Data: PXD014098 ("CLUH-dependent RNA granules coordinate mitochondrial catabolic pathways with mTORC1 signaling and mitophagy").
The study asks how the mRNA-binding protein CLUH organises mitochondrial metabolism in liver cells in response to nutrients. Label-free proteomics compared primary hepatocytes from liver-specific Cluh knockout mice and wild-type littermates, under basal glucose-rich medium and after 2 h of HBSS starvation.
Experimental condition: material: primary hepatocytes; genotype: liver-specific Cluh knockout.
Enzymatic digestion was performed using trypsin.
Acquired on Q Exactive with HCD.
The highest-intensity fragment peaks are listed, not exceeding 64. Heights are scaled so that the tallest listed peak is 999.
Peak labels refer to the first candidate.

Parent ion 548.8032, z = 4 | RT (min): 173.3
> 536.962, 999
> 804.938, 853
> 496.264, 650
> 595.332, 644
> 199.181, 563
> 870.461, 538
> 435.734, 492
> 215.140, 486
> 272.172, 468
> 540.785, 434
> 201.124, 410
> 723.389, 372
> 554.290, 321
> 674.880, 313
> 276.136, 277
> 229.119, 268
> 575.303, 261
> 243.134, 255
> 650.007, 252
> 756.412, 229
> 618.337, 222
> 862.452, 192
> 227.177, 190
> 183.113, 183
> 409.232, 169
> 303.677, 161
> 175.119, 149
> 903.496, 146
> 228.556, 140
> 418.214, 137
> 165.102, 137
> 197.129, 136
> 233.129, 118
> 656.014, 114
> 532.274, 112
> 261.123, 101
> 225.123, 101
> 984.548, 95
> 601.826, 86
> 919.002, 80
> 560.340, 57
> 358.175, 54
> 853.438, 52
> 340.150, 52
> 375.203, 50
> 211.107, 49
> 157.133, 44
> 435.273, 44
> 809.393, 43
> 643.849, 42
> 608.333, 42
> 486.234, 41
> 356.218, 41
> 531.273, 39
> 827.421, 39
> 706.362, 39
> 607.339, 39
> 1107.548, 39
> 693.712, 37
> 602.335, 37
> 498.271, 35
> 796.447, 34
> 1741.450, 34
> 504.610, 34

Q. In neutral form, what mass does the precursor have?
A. 2191.184 Da, the result of (m/z minus 1.00728) times 4.

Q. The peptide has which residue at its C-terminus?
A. Residue: arginine (R).

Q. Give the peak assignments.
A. 175.119: y1; 303.677: y4^2; 554.290: y9^2; 618.337: y10^2; 674.880: y11^2; 756.412: y12^2; 504.610: y12^3; 804.938: y13^2; 536.962: y13^3; 862.452: y14^2; 575.303: y14^3; 919.002: y15^2; 656.014: y16^3; 693.712: y17^3; 227.177: b2; 356.218: b3; 199.181: a2

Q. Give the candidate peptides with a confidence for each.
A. LLEIDPYLKPFAADFQRR (confidence 0.99)